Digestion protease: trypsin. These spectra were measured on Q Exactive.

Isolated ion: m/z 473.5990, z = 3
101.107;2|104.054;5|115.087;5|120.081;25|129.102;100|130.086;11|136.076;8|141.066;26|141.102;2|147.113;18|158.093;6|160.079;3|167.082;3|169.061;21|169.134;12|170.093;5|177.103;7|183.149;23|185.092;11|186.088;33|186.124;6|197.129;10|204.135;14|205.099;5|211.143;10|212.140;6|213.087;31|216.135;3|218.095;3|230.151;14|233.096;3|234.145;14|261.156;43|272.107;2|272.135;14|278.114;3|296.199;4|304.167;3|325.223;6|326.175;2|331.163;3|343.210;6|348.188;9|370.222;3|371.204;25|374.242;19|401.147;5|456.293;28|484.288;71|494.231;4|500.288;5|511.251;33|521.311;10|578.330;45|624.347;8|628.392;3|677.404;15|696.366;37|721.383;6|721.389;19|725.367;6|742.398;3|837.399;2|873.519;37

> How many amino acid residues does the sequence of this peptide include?
Number of residues: 14.

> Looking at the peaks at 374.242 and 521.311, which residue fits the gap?
Spacing 147.069 -> phenylalanine (F), residue mass 147.068.

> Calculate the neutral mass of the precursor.
1417.775 Da, found by subtracting 1.00728 from the m/z and multiplying the difference by 3.

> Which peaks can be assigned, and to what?
147.113 (y(1)+); 204.135 (y(2)+); 261.156 (y(3)+); 374.242 (y(4)+); 521.311 (y(5)+); 578.330 (y(6)+); 677.404 (y(7)+); 873.519 (y(9)+); 186.088 (b(2)+); 742.398 (b(7)+); 129.102 (y(1)-H2O+); 130.086 (y(1)-NH3+); 186.124 (y(2)-H2O+); 169.061 (b(2)-NH3+); 401.147 (b(4)-NH3+); 725.367 (b(7)-NH3+); 158.093 (a(2)+); 296.199 (PVV internal); 304.167 (VGF internal); 325.223 (KPV internal); 500.288 (PVVGF internal); 101.107 (immonium K); 104.054 (immonium M); 120.081 (immonium F)

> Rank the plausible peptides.
ANMTKPVVGFIGGK
Match confidence: 0.99

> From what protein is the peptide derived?
Succinate--CoA ligase [ADP-forming] subunit alpha (sucD, P80865), residues 224 to 237.